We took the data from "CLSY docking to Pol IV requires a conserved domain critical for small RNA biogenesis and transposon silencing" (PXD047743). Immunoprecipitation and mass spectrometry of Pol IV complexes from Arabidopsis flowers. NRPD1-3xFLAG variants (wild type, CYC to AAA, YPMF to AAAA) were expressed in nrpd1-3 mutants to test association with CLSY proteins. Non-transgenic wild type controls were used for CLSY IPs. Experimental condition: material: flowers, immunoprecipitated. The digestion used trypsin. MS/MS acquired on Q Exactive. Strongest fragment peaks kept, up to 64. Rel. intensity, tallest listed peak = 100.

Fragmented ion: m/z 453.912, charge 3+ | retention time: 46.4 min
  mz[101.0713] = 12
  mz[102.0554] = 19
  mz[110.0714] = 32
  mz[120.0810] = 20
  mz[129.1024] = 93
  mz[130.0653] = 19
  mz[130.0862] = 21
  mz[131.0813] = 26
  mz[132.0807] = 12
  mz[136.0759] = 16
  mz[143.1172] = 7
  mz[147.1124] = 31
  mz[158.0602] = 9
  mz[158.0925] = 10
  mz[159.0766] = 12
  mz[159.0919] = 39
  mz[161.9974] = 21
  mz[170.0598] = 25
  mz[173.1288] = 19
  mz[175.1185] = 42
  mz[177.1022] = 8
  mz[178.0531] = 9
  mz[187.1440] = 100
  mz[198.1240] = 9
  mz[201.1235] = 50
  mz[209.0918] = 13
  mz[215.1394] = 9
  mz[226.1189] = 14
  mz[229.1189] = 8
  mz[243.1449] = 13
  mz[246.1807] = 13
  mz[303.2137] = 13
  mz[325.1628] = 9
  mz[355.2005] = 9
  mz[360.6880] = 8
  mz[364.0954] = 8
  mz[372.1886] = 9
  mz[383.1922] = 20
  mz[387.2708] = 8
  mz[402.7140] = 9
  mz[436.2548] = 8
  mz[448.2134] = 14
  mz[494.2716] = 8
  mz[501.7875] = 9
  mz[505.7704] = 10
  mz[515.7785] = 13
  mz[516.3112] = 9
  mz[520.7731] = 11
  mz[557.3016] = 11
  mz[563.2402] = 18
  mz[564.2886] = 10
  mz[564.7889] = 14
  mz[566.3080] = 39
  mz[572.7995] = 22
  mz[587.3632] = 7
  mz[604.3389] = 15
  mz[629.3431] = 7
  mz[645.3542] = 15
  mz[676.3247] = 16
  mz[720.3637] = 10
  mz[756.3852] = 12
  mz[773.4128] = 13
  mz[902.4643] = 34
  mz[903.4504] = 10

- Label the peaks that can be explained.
  y1 175.12; y2 303.21; y5 604.34; y8 2+ 501.79; y9 2+ 566.31; b2 229.12; b6 756.39; y1-NH3 158.09; y9-H2O 2+ 557.30; a2 201.12; imm(E) 102.06

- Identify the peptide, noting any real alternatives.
  DLERLEATEKR
Match confidence: very high
Alternative assignments: nothing close

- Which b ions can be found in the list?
  b2 and b6.

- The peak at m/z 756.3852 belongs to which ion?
  Ion b6 is the peak at m/z 756.3852: the first 6 residues (DLERLE), charge 1+.

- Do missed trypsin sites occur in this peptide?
  The peptide has 2, after R4 and K10.

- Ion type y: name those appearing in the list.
  y1, y2, y5, y8 and y9.